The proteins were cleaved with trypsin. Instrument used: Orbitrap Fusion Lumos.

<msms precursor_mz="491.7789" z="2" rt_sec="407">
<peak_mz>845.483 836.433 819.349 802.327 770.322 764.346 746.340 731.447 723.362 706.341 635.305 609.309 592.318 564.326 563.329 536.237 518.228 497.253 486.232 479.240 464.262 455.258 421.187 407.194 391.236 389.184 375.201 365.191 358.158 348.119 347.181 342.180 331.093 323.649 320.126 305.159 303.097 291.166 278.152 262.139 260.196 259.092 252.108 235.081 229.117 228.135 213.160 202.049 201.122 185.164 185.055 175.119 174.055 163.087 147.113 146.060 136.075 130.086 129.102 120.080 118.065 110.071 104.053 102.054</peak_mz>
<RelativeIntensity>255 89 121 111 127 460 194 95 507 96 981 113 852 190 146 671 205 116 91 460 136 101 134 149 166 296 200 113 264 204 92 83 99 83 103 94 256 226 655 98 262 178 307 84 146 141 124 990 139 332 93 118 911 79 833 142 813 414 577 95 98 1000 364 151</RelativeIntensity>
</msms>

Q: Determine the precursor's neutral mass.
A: 981.543 Da = 2 × (m/z − 1.00728).

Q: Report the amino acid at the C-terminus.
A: K, that is, lysine.

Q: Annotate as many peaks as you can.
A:
* 147.113 = y1
* 260.196 = y2
* 391.236 = y3
* 731.447 = y6
* 845.483 = y7
* 252.108 = b2
* 365.191 = b3
* 479.240 = b4
* 592.318 = b5
* 723.362 = b6
* 836.433 = b7
* 129.102 = y1-H2O
* 130.086 = y1-NH3
* 235.081 = b2-NH3
* 347.181 = b3-H2O
* 564.326 = a5
* 455.258 = internal NLNI
* 104.053 = Imm-M
* 110.071 = Imm-H

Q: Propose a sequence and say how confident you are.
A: HNLNIMIK
Estimated probability: 99%